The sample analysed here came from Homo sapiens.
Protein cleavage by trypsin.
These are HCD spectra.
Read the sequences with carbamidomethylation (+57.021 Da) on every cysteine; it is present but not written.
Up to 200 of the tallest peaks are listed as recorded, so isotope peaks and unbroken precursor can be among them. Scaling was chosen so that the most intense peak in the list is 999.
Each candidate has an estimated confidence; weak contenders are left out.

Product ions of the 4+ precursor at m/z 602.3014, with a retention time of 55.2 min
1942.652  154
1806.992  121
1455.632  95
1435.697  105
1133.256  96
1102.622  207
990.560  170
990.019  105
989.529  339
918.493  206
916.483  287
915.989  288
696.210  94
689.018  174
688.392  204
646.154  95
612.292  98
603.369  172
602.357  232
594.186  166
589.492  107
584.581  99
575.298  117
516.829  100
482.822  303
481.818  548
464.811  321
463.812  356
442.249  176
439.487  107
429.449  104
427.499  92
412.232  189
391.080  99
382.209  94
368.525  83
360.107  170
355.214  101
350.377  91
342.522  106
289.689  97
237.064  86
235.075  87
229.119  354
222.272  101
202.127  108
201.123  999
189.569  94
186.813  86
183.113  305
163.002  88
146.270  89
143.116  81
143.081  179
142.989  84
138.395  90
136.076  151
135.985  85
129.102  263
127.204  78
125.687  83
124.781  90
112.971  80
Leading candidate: EVLSM[Oxidation]DDEIQKLATELYHQK
Match confidence: 0.60
Runners-up: none close
Observed mass: 2405.176 Da
Ions assigned: 129.10: y1-H2O, 136.08: immonium Y, 201.12: a2, 202.13: a2 iso1, 229.12: b2, 412.23: y3, 575.30: y4